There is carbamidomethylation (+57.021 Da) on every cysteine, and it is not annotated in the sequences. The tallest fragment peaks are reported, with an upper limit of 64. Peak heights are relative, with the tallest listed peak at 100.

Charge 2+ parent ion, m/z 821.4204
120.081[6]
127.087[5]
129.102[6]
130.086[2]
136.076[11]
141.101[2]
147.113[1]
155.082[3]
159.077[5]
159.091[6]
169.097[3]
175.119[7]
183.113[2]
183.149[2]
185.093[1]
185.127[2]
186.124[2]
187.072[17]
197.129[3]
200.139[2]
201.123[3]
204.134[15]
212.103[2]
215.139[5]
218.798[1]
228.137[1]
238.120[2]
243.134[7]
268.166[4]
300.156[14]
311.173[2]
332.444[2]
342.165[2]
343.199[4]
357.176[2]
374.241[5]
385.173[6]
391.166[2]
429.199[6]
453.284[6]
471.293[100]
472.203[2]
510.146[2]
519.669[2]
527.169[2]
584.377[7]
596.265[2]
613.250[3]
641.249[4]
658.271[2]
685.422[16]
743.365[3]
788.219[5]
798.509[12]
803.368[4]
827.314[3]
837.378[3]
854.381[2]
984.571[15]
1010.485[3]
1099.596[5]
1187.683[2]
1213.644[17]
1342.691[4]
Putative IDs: {"DALENDGEITLPGIGK": "99%"}
Modifications: none
Molecular formula: C70H116N18O27
Cleavages seen: 12 of 15
Fragment annotation: 471.293 (y5), 1213.644 (y12), 187.072 (b2), 685.422 (y7), 204.134 (y2), 984.571 (y10), 300.156 (b3), 798.509 (y8), 584.377 (y6), 243.134 (internal LE), 129.102 (y1-H2O), 429.199 (b4), 127.087 (internal PG-CO), 374.241 (y4), 1099.596 (y11), 159.077 (a2), 215.139 (internal IT), 1342.691 (y13), 641.249 (b6-NH3), 268.166 (internal LPG), 155.082 (internal PG), 827.314 (b8-NH3), 197.129 (internal IT-H2O), 472.203 (internal LEND), 658.271 (b6), 130.086 (y1-NH3), 185.127 (internal AL), 357.176 (internal LEN), 186.124 (y2-H2O), 147.113 (y1)

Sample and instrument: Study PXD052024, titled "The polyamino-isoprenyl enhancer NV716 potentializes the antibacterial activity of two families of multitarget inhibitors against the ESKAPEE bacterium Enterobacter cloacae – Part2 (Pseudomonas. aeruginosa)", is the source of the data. Taxonomy: Pseudomonas aeruginosa BWHPSA046. Recorded for this sample: strain: PAO1; material: total cell lysate; extract: streptavidin enrichment of desthiobiotin-clicked proteins. Digestion enzyme: trypsin. Which instrument? Q Exactive Plus. Fragments with a clear isotope pattern were recalculated as singly charged ions.